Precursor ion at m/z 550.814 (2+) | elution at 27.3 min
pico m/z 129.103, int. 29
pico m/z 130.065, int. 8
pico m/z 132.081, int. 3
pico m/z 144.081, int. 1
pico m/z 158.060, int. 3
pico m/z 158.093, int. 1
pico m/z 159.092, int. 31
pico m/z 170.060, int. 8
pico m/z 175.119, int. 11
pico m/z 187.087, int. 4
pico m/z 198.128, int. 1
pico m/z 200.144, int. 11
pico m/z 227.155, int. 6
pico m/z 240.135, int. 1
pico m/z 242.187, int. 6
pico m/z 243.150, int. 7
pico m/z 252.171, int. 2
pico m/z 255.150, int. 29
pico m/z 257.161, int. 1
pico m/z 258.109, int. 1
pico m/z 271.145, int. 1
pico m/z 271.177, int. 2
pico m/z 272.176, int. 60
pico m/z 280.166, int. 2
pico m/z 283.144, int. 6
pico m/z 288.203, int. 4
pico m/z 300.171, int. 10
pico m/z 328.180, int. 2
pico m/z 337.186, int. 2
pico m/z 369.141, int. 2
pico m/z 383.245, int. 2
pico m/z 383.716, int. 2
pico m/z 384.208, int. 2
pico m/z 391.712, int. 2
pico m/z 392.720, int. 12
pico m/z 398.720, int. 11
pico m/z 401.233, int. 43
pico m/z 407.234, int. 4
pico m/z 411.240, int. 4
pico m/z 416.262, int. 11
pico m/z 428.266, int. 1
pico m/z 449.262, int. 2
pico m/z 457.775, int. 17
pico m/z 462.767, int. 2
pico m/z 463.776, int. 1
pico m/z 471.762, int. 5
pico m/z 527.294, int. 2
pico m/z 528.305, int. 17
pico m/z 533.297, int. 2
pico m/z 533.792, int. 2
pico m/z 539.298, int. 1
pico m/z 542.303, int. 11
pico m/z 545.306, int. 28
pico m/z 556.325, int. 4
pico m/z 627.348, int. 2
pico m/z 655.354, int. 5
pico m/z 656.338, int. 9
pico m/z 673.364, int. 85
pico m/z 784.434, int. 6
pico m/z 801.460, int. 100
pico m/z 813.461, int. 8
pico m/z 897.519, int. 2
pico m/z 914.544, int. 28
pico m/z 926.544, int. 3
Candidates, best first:
- WLKQEQLR 99%
PTMs: none; Theoretical neutral mass: 1099.6138 Da; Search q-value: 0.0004; Measured neutral mass: 1099.613 Da; Stretches of unproven order: none
Peaks accounted for: y6 (801.460); y5 (673.364); a2 (272.176); y6^2 (401.233); immonium W (159.092); y4 (545.306); y7 (914.544); y7^2 (457.775); y6-NH3^2 (392.720); y1 (175.119); y3 (416.262); prec-NH3^2 (542.303); b2 (300.171); y5-NH3 (656.338); internal LK (242.187); y6-NH3 (784.434); y5-H2O (655.354); y2 (288.203); b4 (556.325); b3-NH3 (411.240); y5-H2O^2 (328.180); y7-NH3 (897.519); y7-NH3^2 (449.262); y5^2 (337.186); y2-NH3 (271.177); y4-H2O (527.294); b3 (428.266); b4-NH3 (539.298); internal KQ (257.161); y1-NH3 (158.093); internal QE (258.109)

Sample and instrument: Proteins were cut into peptides with trypsin. Instrument of acquisition: Orbitrap Fusion.